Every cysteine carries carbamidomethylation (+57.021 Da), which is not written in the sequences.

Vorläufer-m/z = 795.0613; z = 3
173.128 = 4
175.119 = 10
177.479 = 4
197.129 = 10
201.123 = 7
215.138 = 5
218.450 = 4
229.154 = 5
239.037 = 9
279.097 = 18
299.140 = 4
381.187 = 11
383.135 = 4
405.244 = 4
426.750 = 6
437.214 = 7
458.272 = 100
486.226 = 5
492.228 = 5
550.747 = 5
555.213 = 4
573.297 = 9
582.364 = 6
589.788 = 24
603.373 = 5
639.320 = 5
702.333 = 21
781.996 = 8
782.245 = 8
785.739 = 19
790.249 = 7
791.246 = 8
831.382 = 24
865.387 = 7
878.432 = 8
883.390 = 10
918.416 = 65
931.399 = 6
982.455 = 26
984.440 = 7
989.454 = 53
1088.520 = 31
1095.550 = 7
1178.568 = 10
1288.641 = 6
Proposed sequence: YDFEQSLVITVVASEEDPSVR
P(correct): 99%
Mods: none
Elemental formula: C105H163N25O38
Monoisotopic mass: 2382.1591 Da
Bond coverage: 13 of 20
Species: Giardia intestinalis
Precursor neutral mass: 2382.162 Da
Fragment matches: 175.12 (y1); 458.27 (y4); 573.30 (y5); 702.33 (y6); 831.38 (y7); 918.42 (y8); 989.45 (y9); 1088.52 (y10); 1288.64 (y12); 279.10 (b2); 555.21 (b4); 883.39 (b7); 982.46 (b8); 1095.55 (b9); 486.23 (y9-H2O++); 1178.57 (b10-H2O); 173.13 (int. SL-CO); 197.13 (int. IT-H2O); 201.12 (int. SL); 215.14 (int. IT)

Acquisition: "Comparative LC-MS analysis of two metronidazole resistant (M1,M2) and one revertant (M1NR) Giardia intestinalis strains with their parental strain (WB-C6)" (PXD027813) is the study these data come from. Sample origin: Giardia lamblia ATCC 50803. Sample details: material: trophozoite cells; medium: TYI-S-33; strain: WB-C6; genotype: parental, metronidazole sensitive. Proteins were proteolysed with trypsin. Mass spectrometer Q Exactive Plus, fragmentation HCD.